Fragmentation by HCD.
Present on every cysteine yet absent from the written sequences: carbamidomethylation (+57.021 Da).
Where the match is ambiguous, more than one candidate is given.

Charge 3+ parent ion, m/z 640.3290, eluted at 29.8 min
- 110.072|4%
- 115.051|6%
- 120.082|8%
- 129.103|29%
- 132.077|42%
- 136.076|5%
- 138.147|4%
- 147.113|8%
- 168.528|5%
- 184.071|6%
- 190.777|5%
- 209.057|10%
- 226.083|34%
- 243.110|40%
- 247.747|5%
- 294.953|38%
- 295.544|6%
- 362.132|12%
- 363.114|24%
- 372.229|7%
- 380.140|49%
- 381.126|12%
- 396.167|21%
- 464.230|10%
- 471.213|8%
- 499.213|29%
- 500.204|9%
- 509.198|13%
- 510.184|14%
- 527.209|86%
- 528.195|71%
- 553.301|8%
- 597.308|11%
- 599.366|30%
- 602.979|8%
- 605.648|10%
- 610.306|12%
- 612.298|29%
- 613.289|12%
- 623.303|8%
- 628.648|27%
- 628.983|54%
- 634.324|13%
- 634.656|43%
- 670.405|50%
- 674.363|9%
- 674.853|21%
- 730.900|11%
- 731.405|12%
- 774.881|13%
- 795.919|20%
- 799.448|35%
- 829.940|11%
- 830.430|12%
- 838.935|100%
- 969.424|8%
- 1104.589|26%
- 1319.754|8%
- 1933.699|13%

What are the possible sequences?
NQSELKDFGTEAARPQK, 99%

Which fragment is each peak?
147.113,y1+ +K
372.229,y3+ +PQ
599.366,y5+ +AR
670.405,y6+ +A
799.448,y7+ +E
1104.589,y10+ +FGT
610.306,y11++ +D
674.363,y12++ +K
730.900,y13++ +L
838.935,y15++ +SE
243.110,b2+ +NQ
129.103,y1-H2O+
829.940,y15-H2O++
830.430,y15-NH3++
226.083,b2-NH3+
634.324,precursor-H2O+++
634.656,precursor-NH3+++
120.082,immonium F
731.405,y13++ iso1